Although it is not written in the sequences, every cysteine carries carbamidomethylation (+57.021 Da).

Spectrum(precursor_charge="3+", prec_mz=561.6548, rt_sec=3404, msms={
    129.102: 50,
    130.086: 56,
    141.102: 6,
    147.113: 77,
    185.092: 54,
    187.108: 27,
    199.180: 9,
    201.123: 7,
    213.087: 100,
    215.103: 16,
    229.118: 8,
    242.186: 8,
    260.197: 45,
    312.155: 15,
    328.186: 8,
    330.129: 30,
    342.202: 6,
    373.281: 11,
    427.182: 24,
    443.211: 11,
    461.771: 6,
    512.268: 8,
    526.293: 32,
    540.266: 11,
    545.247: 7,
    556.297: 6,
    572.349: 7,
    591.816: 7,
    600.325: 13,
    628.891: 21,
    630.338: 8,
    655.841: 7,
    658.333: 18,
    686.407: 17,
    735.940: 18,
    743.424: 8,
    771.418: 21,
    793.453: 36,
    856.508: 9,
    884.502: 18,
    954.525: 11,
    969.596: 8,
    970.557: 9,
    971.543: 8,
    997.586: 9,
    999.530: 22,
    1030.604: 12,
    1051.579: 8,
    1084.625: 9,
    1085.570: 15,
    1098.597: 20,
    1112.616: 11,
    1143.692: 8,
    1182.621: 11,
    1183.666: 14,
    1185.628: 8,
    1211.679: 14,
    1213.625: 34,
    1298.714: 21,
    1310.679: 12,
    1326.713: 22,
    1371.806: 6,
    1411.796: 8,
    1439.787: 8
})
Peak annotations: 147.113 y1 +K; 260.197 y2 +L; 373.281 y3 +L; 1030.604 y8; 1143.692 y9 +L; 572.349 y9++; 628.891 y10++ +L; 1371.806 y11 +D; 686.407 y11++; 735.940 y12++ +V; 793.453 y13++ +D; 213.087 b2 +PD; 312.155 b3 +V; 427.182 b4 +D; 540.266 b5 +L; 461.771 b8++ +LLR; 1051.579 b9 +E; 526.293 b9++; 1182.621 b10 +M; 591.816 b10++; 1310.679 b11 +Q; 655.841 b11++; 129.102 y1-H2O; 130.086 y1-NH3; 242.186 y2-H2O; 185.092 a2; 512.268 a5; 187.108 internal-DV-CO; 201.123 internal-DL-CO; 215.103 internal-DV; 229.118 internal-DL; 328.186 internal-VDL; 330.129 internal-DVD; 342.202 internal-DLL; 443.211 internal-DVDL; 545.247 internal-REMQ
Suggested sequence: PDVDLLLREMQLLK (0.99)
Mods: none
Chemical formula: C75H131N19O22S
Intensity explained: 68%
Bond coverage: 12 of 13
Stretches of unproven order: L7-R8

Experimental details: Recorded for this sample: run type: standard. Fragmentation = HCD. The sample consists of synthetic peptides.